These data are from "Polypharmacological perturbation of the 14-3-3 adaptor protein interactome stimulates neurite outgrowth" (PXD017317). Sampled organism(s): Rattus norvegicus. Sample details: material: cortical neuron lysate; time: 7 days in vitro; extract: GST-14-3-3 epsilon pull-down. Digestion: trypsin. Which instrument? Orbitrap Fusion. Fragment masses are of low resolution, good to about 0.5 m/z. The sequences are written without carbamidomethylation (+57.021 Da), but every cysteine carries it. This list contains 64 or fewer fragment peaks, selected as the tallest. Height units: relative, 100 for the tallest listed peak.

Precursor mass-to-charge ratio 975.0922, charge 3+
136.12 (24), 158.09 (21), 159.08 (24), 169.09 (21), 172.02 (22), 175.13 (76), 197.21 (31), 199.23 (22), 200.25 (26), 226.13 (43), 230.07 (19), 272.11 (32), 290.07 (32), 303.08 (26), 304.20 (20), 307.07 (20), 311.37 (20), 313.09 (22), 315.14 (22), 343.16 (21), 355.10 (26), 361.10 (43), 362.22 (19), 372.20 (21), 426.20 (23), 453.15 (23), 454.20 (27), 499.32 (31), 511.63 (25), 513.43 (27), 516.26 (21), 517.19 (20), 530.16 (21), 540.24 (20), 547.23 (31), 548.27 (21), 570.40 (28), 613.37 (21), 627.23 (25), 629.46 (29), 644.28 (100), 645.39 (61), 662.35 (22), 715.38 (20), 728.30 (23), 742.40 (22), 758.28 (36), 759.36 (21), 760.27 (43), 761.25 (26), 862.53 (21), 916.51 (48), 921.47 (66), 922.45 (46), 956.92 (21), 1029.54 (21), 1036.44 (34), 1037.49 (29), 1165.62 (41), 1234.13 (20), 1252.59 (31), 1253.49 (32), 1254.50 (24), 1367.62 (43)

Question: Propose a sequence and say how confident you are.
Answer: MSAQENVPVMNGVAGADSEDYNPWADR
Match probability: 99%

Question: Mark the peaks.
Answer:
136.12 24 Imm-Y
158.09 21 y1-NH3
159.08 24 Imm-W
169.09 21 none
172.02 22 none
175.13 76 y1
197.21 31 none
199.23 22 none
200.25 26 none
226.13 43 none
230.07 19 none
272.11 32 b3-H2O or y2-H2O
290.07 32 b3 or y2
303.08 26 none
304.20 20 none
307.07 20 none
311.37 20 none
313.09 22 none
315.14 22 none
343.16 21 y3-H2O
355.10 26 none
361.10 43 y3
362.22 19 none
372.20 21 none
426.20 23 none
453.15 23 none
454.20 27 none
499.32 31 none
511.63 25 none
513.43 27 none
516.26 21 none
517.19 20 none
530.16 21 b5-NH3 or y4-NH3
540.24 20 none
547.23 31 y4 or b5
548.27 21 none
570.40 28 none
613.37 21 none
627.23 25 y5-NH3 or y10^2
629.46 29 none
644.28 100 y5
645.39 61 none
662.35 22 none
715.38 20 none
728.30 23 none
742.40 22 none
758.28 36 y6
759.36 21 y6 iso1
760.27 43 b7
761.25 26 b7 iso1
862.53 21 none
916.51 48 none
921.47 66 y7
922.45 46 y7 iso1
956.92 21 none
1029.54 21 none
1036.44 34 y8
1037.49 29 none
1165.62 41 y9
1234.13 20 none
1252.59 31 y10
1253.49 32 y23^2
1254.50 24 none
1367.62 43 y11

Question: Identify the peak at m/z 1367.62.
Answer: m/z 1367.62: y11, the last 11 residues (DSEDYNPWADR), charge 1+.